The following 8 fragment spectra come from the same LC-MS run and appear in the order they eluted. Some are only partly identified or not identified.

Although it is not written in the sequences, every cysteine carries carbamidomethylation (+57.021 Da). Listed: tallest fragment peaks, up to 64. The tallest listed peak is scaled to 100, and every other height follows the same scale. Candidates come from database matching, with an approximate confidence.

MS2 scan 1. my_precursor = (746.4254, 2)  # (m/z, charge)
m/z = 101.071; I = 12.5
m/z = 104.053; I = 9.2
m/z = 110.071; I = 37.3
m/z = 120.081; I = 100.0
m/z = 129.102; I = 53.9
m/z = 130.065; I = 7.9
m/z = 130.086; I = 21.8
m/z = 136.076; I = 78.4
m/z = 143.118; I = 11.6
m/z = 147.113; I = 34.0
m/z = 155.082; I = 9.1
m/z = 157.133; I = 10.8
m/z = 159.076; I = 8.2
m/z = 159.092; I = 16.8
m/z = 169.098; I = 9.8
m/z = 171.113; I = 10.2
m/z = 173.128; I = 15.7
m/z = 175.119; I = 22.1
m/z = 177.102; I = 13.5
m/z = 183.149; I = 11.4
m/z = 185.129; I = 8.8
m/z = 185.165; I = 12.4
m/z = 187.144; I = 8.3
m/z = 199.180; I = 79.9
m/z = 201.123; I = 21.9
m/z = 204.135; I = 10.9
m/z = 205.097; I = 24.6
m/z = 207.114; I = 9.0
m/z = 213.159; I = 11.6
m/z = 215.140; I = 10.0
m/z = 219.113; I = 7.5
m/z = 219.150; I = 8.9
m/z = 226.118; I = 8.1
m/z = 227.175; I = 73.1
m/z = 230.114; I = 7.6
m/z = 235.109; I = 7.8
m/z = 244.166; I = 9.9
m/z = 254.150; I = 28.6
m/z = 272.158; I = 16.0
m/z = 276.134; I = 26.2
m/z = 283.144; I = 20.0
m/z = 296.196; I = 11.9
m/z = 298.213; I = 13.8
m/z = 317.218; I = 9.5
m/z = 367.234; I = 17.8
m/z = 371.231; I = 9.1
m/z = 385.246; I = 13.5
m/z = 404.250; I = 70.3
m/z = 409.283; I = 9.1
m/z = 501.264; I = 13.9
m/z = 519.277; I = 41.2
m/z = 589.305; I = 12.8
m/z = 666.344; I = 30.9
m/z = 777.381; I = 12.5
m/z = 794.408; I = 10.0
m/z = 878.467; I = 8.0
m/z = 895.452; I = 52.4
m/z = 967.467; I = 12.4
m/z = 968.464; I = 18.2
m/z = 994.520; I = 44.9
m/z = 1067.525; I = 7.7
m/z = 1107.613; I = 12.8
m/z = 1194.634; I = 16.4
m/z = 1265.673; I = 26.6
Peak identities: {"147.113": "y1", "317.218": "y3", "404.250": "y4", "519.277": "y5", "666.344": "y6", "794.408": "y7", "895.452": "y8", "994.520": "y9", "1107.613": "y10", "1194.634": "y11", "1265.673": "y12", "227.175": "b2", "298.213": "b3", "385.246": "b4", "129.102": "y1-H2O", "130.086": "y1-NH3", "501.264": "y5-H2O", "777.381": "y7-NH3", "589.305": "y11-NH3(2+)", "367.234": "b4-H2O", "199.180": "a2", "143.118": "internal GL-CO", "157.133": "internal LA-CO", "159.076": "internal AS", "171.113": "internal GL", "173.128": "internal SL-CO", "185.129": "internal LA", "185.165": "internal LV-CO", "201.123": "internal SL", "213.159": "internal LV", "230.114": "internal TQ", "254.150": "internal LAS-H2O", "272.158": "internal LAS", "276.134": "internal QF", "371.231": "internal ASLV", "101.071": "immonium Q", "120.081": "immonium F"}
Possible identities:
1. ILASLVTQFN(+0.98)SGLK (99%)
Taxon: Homo sapiens
Precursor neutral mass: 1490.836 Da
Residues the ladder does not order: G12-L13

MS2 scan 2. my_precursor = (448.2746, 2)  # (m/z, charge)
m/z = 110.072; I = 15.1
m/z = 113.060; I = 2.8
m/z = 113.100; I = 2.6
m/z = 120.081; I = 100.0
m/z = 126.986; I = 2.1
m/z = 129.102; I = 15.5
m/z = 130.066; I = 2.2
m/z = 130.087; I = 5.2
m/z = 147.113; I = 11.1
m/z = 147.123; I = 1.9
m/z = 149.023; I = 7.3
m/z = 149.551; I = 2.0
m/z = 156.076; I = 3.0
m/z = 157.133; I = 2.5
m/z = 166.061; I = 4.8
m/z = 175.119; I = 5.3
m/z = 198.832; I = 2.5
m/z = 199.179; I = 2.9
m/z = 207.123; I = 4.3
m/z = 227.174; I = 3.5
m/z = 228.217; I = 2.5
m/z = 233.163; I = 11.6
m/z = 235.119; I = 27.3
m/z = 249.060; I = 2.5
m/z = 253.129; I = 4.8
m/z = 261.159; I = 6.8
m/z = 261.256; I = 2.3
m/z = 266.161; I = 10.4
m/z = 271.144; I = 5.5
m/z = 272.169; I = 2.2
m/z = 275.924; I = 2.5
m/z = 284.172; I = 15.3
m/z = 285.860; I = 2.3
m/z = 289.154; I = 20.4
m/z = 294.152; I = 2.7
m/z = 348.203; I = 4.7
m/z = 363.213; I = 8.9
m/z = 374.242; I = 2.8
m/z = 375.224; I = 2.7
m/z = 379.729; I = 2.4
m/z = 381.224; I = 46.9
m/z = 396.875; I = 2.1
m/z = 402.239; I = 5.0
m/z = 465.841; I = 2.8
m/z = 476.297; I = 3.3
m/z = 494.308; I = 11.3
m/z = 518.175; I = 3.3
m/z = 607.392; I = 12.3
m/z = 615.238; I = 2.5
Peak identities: {"147.113": "y1", "284.172": "y2", "381.224": "y3", "494.308": "y4", "607.392": "y5", "289.154": "b2", "402.239": "b3", "375.224": "b6(2+)", "129.102": "y1-H2O", "130.087": "y1-NH3", "266.161": "y2-H2O", "363.213": "y3-H2O", "476.297": "y4-H2O", "271.144": "b2-H2O", "261.159": "a2", "374.242": "a3", "199.179": "internal LL-CO", "207.123": "internal PH-CO", "227.174": "internal LL", "235.119": "internal PH", "348.203": "internal LPH", "110.072": "immonium H", "120.081": "immonium F"}
Possible identities:
1. (+27.99)-LFLLPHK (85%)
Taxon: Homo sapiens
Precursor neutral mass: 894.535 Da
Residues the ladder does not order: L1-F2

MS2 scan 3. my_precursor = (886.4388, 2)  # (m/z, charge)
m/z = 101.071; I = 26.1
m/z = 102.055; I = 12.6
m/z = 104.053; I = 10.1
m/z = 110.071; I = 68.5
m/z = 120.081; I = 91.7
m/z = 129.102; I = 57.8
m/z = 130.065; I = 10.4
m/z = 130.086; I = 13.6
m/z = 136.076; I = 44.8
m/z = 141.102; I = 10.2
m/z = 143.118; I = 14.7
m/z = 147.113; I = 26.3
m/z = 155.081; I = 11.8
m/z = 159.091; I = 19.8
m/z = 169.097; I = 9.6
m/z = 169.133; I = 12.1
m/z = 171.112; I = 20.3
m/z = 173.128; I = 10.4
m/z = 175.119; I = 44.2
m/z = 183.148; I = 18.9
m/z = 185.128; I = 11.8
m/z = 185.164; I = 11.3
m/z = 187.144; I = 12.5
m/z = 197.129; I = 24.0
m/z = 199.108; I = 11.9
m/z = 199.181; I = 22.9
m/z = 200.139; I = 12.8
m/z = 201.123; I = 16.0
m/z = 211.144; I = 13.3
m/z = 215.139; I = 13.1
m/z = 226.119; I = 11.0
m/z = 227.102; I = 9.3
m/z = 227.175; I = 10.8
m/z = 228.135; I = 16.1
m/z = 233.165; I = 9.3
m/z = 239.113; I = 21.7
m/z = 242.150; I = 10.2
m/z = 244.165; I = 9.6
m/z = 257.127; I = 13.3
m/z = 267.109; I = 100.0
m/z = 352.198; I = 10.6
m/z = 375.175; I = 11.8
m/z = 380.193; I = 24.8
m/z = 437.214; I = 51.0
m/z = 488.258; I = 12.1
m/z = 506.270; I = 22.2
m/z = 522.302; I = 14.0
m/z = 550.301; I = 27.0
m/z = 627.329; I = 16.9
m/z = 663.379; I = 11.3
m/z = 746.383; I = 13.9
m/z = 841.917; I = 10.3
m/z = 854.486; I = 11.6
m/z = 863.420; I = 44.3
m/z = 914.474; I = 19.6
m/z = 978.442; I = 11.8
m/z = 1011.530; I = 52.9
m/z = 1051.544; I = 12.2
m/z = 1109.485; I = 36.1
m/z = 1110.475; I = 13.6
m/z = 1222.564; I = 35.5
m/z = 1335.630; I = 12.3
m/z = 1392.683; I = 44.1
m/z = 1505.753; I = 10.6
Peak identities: {"175.119": "y1", "506.270": "y4", "863.420": "y7", "978.442": "y8", "1109.485": "y9", "1222.564": "y10", "1335.630": "y11", "1392.683": "y12", "1505.753": "y13", "267.109": "b2", "380.193": "b3", "437.214": "b4", "550.301": "b5", "663.379": "b6", "488.258": "y4-H2O", "102.055": "a1", "239.113": "a2", "352.198": "a3", "522.302": "a5", "143.118": "internal LG-CO", "171.112": "internal LG", "199.181": "internal LI-CO", "227.175": "internal LI", "104.053": "immonium M", "110.071": "immonium H", "159.091": "immonium W"}
Possible identities:
1. (+27.99)-THLGLIMDGWNSMIR (85%)
Taxon: Homo sapiens
Precursor neutral mass: 1770.863 Da
Residues the ladder does not order: T1-H2, G9-N11, S12-I14

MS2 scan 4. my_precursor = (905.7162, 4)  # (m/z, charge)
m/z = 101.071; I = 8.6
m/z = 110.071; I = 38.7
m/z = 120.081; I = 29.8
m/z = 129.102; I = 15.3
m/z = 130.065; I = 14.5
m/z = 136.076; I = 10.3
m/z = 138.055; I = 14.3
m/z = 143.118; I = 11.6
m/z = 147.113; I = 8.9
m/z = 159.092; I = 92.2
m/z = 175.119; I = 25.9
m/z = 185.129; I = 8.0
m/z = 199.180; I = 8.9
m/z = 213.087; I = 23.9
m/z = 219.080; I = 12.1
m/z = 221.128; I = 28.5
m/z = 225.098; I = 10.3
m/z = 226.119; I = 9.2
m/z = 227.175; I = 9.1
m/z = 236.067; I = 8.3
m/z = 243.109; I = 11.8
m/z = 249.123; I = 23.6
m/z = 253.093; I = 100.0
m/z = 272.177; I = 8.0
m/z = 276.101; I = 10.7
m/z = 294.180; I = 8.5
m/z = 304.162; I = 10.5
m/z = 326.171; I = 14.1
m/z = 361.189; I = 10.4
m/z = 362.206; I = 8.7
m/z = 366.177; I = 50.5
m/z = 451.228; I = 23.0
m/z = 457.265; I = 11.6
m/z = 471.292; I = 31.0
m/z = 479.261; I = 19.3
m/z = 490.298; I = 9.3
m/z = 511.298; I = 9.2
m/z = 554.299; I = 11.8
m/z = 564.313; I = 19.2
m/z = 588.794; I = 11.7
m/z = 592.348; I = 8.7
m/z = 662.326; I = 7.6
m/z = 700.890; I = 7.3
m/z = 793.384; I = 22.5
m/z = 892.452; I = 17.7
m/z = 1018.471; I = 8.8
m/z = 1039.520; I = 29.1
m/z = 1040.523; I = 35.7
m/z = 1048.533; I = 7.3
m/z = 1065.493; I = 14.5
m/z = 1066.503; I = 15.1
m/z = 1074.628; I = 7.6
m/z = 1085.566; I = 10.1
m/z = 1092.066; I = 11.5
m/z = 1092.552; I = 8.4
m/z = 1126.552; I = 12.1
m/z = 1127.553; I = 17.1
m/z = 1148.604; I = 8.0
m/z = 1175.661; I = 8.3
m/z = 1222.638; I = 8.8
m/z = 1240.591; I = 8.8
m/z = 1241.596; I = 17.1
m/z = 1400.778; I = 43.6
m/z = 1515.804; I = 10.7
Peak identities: {"175.119": "y1", "490.298": "y4", "1175.661": "y10", "1400.778": "y12", "700.890": "y12(2+)", "1515.804": "y13", "1092.066": "y20(2+)", "1148.604": "y21(2+)", "253.093": "b2", "366.177": "b3", "479.261": "b4", "592.348": "b5", "1039.520": "b9", "588.794": "b10(2+)", "662.326": "b11(2+)", "225.098": "a2", "457.265": "internal ELLT", "101.071": "immonium Q", "110.071": "immonium H", "120.081": "immonium F", "1040.523": "b9 iso1"}
Possible identities:
1. DHILLFNDAHFLMASLGAHDPQTTQELLTTLR as its M+1 isotope (90%)
Taxon: Homo sapiens
Precursor neutral mass: 3618.836 Da (M+1 peak)
Residues the ladder does not order: D1-H2, F6-A9, M13-H19, P21-Q22, T23-L28, T29-L31

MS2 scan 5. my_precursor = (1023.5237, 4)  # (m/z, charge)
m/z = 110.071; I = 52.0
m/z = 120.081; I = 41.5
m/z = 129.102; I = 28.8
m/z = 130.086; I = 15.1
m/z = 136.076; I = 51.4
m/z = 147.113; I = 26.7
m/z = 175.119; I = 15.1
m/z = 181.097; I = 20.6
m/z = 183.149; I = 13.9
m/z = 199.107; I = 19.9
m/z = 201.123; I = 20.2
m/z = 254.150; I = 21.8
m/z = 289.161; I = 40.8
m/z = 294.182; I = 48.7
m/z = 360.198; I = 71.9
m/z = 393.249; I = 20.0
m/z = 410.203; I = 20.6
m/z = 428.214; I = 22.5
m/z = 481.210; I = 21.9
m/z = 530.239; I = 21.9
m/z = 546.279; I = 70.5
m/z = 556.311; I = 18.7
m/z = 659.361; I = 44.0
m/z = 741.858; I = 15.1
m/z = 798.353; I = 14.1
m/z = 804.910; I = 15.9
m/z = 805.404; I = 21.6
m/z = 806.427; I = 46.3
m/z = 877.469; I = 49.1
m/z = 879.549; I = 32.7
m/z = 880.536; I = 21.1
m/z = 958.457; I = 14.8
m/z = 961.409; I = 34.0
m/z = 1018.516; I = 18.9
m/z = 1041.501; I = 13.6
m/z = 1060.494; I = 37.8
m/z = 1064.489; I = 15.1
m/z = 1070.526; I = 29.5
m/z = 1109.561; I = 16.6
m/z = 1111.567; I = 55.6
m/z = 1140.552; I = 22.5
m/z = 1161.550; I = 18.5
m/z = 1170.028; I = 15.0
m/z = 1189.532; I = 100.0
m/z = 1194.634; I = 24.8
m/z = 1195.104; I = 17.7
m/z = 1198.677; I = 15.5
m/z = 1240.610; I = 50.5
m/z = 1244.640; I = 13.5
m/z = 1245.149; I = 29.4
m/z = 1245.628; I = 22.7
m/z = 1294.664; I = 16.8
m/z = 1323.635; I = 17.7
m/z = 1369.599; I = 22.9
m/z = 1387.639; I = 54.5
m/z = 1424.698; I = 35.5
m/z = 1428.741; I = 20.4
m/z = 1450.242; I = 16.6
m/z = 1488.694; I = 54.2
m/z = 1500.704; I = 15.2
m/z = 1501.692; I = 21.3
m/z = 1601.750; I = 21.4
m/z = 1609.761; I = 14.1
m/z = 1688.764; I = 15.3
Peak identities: {"147.113": "y1", "294.182": "y2", "393.249": "y3", "556.311": "y4", "879.549": "y7", "1198.677": "y10", "1244.640": "y23(2+)", "1064.489": "b9", "129.102": "y1-H2O", "130.086": "y1-NH3", "1323.635": "b25-NH3(2+)", "1488.694": "b28-H2O(2+)", "110.071": "immonium H", "120.081": "immonium F", "136.076": "immonium Y", "1245.149": "y23(2+) iso1"}
Possible identities:
1. VM(+15.99)DRP(+15.99)GNYVEPTIVTGLGHDASIAHTETFAPILYVFK (35%)
Precursor neutral mass: 4090.066 Da

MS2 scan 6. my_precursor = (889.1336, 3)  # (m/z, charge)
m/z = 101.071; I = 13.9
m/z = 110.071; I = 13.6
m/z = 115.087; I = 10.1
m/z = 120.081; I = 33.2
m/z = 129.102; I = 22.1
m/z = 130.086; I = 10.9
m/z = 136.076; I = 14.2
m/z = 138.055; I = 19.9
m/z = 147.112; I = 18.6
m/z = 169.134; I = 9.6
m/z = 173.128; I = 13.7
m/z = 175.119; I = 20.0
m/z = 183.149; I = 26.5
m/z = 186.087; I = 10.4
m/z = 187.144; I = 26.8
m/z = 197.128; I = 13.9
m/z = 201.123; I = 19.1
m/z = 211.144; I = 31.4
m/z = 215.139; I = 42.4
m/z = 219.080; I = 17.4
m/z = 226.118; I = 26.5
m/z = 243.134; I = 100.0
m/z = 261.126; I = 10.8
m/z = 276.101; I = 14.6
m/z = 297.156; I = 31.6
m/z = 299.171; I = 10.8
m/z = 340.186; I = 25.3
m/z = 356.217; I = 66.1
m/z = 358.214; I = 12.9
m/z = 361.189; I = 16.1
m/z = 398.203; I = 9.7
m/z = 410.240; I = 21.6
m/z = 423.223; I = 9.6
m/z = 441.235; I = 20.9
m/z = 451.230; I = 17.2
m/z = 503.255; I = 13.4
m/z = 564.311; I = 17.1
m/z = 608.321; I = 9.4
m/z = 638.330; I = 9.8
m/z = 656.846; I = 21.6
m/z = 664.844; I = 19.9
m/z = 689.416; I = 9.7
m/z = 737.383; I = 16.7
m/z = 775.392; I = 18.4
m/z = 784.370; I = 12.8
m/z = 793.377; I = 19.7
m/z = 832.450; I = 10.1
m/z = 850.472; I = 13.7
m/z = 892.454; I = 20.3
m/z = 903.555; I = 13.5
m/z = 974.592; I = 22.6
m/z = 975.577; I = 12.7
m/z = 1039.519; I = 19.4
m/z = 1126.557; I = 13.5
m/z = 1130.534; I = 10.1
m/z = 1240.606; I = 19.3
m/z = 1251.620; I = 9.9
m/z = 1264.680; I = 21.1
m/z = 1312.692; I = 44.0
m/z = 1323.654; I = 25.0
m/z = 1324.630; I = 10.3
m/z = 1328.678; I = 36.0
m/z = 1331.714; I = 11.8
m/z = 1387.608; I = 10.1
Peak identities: {"147.112": "y1", "638.330": "y5", "775.392": "y6", "608.321": "y10(2+)", "1312.692": "y11", "656.846": "y11(2+)", "243.134": "b2", "356.217": "b3", "503.255": "b4", "129.102": "y1-H2O", "130.086": "y1-NH3", "215.139": "a2", "297.156": "internal PQA", "340.186": "internal PLE", "398.203": "internal TPQA", "410.240": "internal PQAL", "441.235": "internal PLET", "101.071": "immonium Q", "110.071": "immonium H", "120.081": "immonium F"}
Possible identities:
1. LELM(+15.99)PLETPQALPPMLVHGTFWK as its M+1 isotope (50%)
2. LELM(+15.99)PLETPQ(+0.98)ALPPMLVHGTFWK (40%)
A deamidated peptide is hard to tell from a heavier isotope of the unmodified one.
Taxon: Homo sapiens
Precursor neutral mass: 2664.379 Da (M+1 peak)

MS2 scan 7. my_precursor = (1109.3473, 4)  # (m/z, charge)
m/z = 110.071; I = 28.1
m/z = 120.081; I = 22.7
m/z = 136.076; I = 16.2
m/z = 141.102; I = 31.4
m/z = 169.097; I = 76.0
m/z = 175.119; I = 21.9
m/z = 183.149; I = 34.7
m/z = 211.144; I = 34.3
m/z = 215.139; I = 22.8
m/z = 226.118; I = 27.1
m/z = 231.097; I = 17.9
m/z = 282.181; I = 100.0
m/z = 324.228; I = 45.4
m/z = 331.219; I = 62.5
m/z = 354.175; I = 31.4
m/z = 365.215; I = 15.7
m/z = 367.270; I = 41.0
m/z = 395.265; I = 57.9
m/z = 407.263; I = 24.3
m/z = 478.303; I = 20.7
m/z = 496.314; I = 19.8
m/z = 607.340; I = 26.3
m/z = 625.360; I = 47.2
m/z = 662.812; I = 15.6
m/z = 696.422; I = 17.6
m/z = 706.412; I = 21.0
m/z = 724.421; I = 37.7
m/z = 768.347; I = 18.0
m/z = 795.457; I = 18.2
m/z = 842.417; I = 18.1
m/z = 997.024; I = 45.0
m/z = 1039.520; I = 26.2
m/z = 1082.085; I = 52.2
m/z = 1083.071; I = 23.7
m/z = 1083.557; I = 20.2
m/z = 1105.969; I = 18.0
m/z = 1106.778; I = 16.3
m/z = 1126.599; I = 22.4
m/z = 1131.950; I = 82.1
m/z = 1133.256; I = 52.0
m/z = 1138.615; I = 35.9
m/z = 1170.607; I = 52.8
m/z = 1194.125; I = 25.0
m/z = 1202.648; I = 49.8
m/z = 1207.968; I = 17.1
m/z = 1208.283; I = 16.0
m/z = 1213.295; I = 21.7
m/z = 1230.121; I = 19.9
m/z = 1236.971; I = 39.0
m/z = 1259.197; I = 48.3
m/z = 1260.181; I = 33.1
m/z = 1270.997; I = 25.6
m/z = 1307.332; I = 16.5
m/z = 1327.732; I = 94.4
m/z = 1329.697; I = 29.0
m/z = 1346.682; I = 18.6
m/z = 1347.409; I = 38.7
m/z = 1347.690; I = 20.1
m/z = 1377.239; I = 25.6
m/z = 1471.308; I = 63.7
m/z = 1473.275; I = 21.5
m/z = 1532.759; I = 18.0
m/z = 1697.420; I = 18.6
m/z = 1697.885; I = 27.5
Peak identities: {"175.119": "y1", "331.219": "y2", "662.812": "y11(2+)", "842.417": "y14(2+)", "997.024": "y17(2+)", "1082.085": "y19(2+)", "1138.615": "y20(2+)", "1202.648": "y21(2+)", "1259.197": "y22(2+)", "1327.732": "y23(2+)", "1377.239": "y24(2+)", "1471.308": "y26(2+)", "1697.420": "y30(2+)", "1131.950": "y30(3+)", "1213.295": "y32(3+)", "1236.971": "y33(3+)", "1346.682": "y36(3+)", "169.097": "b2", "282.181": "b3", "395.265": "b4", "496.314": "b5", "625.360": "b6", "724.421": "b7", "795.457": "b8", "1039.520": "b10", "1194.125": "y21-NH3(2+)", "478.303": "b5-H2O", "607.340": "b6-H2O", "706.412": "b7-H2O", "1126.599": "b21-H2O(2+)", "1260.181": "b24-H2O(2+)", "141.102": "a2", "367.270": "a4", "183.149": "internal PL-CO", "211.144": "internal PL", "215.139": "internal LT", "226.118": "internal PQ", "231.097": "internal TE", "324.228": "internal PLL", "354.175": "internal PQQ", "110.071": "immonium H", "120.081": "immonium F", "136.076": "immonium Y"}
Possible identities:
1. APLLTEVAEDPQQVSTVHLQLGLPLVFIVSQQATYEADRR as its M+2 isotope (90%)
2. PALLTEVAEDPQQVSTVHLQLGLPLVFIVSQQATYEADRR as its M+2 isotope (5%)
These differ by one swap of neighbours.
Taxon: Homo sapiens
Precursor neutral mass: 4433.360 Da (M+2 peak)
Residues the ladder does not order: A1-P2, E9-D10, P11-V14, S15-T16, G22-L23, P24-V26, F27-V29, S30-D38

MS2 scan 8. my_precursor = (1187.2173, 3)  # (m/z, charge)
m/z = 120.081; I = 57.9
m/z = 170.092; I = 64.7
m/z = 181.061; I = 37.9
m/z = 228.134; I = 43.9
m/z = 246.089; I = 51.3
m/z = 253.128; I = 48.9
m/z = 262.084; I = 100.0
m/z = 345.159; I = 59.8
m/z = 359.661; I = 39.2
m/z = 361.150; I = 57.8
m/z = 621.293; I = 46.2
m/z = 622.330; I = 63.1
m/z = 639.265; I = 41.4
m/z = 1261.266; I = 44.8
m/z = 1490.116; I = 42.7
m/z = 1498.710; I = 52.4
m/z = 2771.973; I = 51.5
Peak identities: {"253.128": "y2", "622.330": "y6", "262.084": "b2", "361.150": "b3", "120.081": "immonium F"}
Possible identities:
1. NM(+15.99)VAELSSVFLDSLYSTDTVTQGSQMN(+0.98)GSPKPH as its M+2 isotope (45%)
2. NM(+15.99)VAELSSVFLDSLYSTDTVTQGSQMNGSPKPH as its M+3 isotope (10%)
A deamidated peptide is hard to tell from a heavier isotope of the unmodified one.
Precursor neutral mass: 3558.630 Da (M+2 peak)

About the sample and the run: Organism(s): Homo sapiens. The sample: strain: VCaP; material: prostate cancer cell line. Protease used: trypsin. The mass spectrometer used was Q Exactive Plus, with HCD as the fragmentation method.